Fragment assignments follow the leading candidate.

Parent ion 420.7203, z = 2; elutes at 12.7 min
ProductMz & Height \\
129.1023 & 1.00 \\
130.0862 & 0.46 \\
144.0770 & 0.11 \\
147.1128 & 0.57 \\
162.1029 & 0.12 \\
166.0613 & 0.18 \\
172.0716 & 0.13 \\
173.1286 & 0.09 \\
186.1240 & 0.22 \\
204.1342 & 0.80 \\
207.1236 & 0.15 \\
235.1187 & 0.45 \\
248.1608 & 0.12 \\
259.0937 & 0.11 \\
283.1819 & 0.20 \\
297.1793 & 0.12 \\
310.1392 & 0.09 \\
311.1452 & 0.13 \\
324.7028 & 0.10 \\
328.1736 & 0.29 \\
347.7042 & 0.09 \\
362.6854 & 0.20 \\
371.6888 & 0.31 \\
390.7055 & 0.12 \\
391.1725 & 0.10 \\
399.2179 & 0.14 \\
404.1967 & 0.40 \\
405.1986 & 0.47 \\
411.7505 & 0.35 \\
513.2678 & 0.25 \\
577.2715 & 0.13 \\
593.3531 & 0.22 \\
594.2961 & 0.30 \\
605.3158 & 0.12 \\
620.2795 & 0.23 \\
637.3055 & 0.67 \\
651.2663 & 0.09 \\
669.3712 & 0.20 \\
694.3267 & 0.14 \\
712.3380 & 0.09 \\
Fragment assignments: 129.1023: y(1)-18; 130.0862: y(1)-17; 144.0770: a(1); 147.1128: y(1); 172.0716: b(1); 186.1240: y(2)-18; 204.1342: y(2); 310.1392: int(PPD); 311.1452: b(2)-17; 328.1736: b(2); 513.2678: y(5); 620.2795: b(5)-17; 637.3055: b(5); 669.3712: y(6); 694.3267: b(6)
Match: [Carbamyl]-QRPPDGK (probable)
Modified residues: carbamylation on the N-terminus
Elemental formula: C34H57N13O12
Precursor error: +1.3 ppm
Bond coverage: 4 of 6
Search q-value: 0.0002
Species: Trichoplusia ni
Neutral mass: 839.426 Da
Residues whose order the peaks leave open: P3-D5

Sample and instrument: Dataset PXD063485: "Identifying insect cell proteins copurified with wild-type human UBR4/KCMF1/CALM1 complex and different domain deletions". The sample comes from Trichoplusia ni. Sample conditions: strain: High Five cells; material: purified recombinant human UBR4/KCMF1/CALM1 complex with copurified insect proteins; extract: HisTrap affinity and size-exclusion purification. Proteins were digested with trypsin. Setup: Orbitrap Exploris 480, HCD.